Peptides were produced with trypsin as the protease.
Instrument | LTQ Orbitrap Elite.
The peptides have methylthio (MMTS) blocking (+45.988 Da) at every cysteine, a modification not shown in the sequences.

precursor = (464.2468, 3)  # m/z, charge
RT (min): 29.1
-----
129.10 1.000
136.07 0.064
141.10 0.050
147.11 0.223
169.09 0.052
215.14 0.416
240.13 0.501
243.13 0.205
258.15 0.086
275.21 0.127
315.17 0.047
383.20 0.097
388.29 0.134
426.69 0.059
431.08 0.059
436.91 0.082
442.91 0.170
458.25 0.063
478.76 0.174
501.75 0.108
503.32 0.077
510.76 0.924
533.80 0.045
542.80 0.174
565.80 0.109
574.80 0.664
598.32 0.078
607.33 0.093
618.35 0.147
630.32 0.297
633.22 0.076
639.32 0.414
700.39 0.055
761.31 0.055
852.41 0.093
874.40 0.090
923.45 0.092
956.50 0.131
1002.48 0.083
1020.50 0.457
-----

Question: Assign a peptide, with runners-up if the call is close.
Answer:
- LEKPASM[+15.9949]DDIKK	high

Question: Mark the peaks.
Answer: 129.10 = y1-18, 510.76 = y9^2+, 574.80 = y10^2+, 1020.50 = y9, 215.14 = a2, 639.32 = y11^2+, 630.32 = y11-18^2+, 147.11 = y1, 243.13 = b2, 542.80 = y10-64^2+, 478.76 = y9-64^2+, 442.91 = p-64^3+, 618.35 = y5, 388.29 = y3, 956.50 = y9-64, 275.21 = y2, 565.80 = y10-18^2+, 501.75 = y9-18^2+, 607.33 = y11-64^2+, 852.41 = y7, 923.45 = y8, 503.32 = y4, 633.22 = int. PASM[+15.9949]DD, 458.25 = p-18^3+

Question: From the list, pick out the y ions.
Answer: y1, y2, y3, y4, y5, y7, y8, y9, y10 and y11.